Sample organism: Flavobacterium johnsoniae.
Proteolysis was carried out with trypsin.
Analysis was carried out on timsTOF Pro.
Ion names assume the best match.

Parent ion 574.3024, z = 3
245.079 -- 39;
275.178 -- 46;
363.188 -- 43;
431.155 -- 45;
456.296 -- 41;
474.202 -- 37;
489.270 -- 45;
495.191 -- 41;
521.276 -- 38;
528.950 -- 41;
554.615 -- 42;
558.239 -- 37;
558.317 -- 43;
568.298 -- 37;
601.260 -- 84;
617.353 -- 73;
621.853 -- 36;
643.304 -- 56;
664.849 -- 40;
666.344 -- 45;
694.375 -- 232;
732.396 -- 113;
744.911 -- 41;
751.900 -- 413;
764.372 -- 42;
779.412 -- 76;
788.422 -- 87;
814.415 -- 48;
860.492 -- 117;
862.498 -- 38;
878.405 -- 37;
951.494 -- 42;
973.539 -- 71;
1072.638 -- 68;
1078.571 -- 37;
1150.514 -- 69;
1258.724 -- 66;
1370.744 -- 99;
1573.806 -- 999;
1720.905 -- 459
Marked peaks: 489.27 = y4 | 617.35 = y5 | 732.40 = y6 | 860.49 = y7 | 1072.64 = y9 | 1258.72 = y10 | 694.38 = y11++ | 751.90 = y12++ | 1573.81 = y13 | 1370.74 = y11-NH3 | 568.30 = p-H2O+++ | 1720.91 = p | 245.08 = internal DE | 431.16 = internal DEW
Best hit: FADEWVLKDKENVK [0.99]
Modifications: none | Chemical formula: C79H121N19O24 | Intensity explained: 69% | Backbone bonds with an ion: 9 of 13 | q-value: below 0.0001 | Protein: Hypothetical lipoprotein (Fjoh_2219, A5FHS8) | Position in protein: 221-234 | Observed mass: 1719.885 Da | Stretches of unproven order: V6-L7, E11-K14